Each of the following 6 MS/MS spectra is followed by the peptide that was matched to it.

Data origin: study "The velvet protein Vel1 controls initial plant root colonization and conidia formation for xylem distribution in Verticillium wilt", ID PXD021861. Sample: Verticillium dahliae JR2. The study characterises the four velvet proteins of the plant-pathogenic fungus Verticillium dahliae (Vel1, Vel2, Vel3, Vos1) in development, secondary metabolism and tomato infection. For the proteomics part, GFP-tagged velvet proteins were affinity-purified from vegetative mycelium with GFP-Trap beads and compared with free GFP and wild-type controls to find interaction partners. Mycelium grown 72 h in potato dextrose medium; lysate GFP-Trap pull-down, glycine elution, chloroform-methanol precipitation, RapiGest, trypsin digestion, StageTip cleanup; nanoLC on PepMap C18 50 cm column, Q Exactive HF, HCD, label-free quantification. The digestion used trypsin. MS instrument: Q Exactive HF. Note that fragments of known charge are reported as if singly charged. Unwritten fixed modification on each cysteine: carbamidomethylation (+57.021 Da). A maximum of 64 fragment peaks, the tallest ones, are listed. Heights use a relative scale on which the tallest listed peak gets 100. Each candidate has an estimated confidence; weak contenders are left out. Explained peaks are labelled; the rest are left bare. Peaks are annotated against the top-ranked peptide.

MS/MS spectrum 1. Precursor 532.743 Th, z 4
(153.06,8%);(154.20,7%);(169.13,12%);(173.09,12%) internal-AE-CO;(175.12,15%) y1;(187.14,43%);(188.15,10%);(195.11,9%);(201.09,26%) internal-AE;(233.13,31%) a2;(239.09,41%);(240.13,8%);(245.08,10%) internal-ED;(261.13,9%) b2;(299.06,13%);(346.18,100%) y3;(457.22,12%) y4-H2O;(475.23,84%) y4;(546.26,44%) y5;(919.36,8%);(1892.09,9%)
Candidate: M(ox)LAEAEKYKEEDEAEGNR, fairly confident

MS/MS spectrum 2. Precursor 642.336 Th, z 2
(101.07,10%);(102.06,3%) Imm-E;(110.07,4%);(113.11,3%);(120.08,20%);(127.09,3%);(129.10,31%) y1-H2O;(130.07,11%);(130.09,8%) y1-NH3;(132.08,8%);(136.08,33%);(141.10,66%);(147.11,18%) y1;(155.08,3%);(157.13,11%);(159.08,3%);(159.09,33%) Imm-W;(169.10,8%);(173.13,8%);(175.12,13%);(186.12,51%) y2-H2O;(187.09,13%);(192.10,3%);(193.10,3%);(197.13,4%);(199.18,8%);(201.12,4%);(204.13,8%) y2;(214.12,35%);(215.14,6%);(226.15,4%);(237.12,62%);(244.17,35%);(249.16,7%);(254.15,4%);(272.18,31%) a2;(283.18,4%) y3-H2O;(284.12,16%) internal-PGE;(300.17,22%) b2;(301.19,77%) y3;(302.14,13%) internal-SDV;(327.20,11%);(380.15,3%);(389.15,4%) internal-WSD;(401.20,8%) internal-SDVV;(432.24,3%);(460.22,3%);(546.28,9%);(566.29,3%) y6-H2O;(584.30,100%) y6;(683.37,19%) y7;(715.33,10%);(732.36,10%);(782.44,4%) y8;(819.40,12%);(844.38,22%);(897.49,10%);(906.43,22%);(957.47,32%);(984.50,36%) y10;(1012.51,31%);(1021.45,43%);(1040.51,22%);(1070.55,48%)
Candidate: IWSDVVPGEPGK, confident

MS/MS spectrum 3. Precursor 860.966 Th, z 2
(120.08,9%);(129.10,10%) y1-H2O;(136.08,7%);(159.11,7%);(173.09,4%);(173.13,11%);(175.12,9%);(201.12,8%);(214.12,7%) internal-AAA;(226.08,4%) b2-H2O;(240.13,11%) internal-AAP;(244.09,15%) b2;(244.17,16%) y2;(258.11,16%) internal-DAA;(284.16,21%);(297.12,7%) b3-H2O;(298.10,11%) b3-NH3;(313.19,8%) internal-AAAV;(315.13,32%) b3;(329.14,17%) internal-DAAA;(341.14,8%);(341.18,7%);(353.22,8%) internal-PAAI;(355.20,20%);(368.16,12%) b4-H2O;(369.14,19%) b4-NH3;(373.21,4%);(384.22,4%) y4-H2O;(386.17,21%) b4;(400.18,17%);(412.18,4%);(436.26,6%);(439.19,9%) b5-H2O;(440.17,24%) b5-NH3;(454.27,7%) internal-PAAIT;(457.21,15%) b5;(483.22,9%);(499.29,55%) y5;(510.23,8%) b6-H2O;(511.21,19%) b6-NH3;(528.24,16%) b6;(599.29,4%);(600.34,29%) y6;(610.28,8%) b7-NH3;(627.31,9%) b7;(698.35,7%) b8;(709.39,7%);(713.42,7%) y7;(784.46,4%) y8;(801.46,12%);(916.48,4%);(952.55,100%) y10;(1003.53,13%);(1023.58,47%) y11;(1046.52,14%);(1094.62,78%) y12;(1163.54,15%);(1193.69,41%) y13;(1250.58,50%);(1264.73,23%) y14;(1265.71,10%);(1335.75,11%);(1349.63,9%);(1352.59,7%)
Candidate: QDAAAAVAAPAAITPSAPK, confident

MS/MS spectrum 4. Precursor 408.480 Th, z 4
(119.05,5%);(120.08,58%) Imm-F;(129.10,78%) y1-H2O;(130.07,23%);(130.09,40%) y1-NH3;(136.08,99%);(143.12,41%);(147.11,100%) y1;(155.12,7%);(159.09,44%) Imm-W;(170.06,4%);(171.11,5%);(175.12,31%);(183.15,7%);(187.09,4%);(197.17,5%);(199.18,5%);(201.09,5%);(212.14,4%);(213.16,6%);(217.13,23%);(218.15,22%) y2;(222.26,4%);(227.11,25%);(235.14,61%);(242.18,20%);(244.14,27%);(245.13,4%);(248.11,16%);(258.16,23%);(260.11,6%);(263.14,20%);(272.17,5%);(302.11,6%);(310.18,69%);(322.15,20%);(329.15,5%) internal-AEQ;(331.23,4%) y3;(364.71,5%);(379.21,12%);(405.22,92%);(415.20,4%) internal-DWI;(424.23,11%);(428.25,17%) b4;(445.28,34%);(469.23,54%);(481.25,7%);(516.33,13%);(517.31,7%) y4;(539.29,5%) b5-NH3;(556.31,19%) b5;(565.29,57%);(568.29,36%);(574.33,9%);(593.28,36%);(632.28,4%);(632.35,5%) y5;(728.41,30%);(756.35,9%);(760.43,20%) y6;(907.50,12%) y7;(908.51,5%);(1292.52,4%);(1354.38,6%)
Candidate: KVAEQAPFKDWIAK, confident

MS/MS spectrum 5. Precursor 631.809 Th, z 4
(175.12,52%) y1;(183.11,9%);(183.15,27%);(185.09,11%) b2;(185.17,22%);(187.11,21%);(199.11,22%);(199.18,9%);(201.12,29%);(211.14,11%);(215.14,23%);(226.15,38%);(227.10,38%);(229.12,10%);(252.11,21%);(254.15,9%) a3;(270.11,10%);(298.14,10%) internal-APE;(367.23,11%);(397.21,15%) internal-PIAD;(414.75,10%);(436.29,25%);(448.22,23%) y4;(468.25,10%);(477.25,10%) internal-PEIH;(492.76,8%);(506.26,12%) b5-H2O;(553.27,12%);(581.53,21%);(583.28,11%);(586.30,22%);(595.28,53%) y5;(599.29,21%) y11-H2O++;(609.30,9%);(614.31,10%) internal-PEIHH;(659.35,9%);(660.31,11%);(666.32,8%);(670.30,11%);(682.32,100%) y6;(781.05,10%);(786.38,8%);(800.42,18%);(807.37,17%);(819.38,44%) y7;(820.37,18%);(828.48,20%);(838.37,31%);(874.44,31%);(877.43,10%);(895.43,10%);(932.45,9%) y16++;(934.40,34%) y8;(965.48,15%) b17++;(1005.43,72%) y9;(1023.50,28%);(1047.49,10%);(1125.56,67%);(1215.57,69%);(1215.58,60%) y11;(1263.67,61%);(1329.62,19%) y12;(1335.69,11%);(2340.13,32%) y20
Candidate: (ac)-AAPEIHHLFHNPIADHSFSADR, confident

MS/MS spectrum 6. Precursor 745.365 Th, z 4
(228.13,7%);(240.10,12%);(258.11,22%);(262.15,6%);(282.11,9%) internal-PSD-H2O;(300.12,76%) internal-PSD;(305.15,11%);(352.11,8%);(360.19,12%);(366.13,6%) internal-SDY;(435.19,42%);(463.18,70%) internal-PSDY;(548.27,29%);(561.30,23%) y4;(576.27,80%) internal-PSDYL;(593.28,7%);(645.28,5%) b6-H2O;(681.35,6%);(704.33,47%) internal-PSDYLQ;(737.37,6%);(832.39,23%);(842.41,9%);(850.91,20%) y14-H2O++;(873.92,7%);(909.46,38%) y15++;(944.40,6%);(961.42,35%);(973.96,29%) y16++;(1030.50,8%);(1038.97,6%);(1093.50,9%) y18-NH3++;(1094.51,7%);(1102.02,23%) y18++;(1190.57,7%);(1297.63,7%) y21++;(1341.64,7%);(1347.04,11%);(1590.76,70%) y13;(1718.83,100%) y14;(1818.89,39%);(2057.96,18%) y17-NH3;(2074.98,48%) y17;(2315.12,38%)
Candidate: TVPSDYLQQEVQTETQADRIDREEK, fairly confident